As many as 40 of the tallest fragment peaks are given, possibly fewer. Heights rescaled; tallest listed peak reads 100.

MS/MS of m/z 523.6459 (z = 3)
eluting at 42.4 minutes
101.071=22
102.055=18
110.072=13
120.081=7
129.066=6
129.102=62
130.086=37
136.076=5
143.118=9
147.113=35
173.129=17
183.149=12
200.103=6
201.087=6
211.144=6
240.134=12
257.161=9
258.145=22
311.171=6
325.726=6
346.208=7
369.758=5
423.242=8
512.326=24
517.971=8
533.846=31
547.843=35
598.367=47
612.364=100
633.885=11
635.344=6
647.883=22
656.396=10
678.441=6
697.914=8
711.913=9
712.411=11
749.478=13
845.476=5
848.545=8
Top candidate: GIRRIVAVTGAEAQK [0.90]
Modifications: none
Chemical formula: C67H121N23O20
Calculated monoisotopic mass: 1567.9158 Da
Error: +0.0 ppm
Share of listed intensity explained: 69%
Backbone bonds with an ion: 5 of 14
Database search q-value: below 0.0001
Taxon: Mus musculus
Measured neutral mass: 1567.916 Da
Order not fixed by the main ion series: G1-G10
Marked peaks:
  612.364 b12^2
  129.102 y1-H2O
  130.086 y1-NH3
  147.113 y1
  547.843 b11^2
  512.326 b10^2
  258.145 y2-NH3
  647.883 b13^2
  101.071 Imm-Q
  102.055 Imm-E
  749.478 b7-NH3
  712.411 b14^2 M+1
  257.161 y2-H2O
  711.913 b14^2
  143.118 a2
  517.971 parent-NH3^3
  848.545 b8-NH3
  346.208 y3
  129.066 int. GA
  200.103 int. AQ
  201.087 int. AE
  678.441 b6-NH3

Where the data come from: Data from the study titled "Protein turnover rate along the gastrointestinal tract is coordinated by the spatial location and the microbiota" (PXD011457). Sample organism: Mus musculus. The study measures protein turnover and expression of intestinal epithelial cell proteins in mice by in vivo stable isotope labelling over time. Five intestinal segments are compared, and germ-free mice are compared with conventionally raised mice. The sample: fraction: SAX fraction pH 11. Digested with trypsin. Fragmentation by HCD.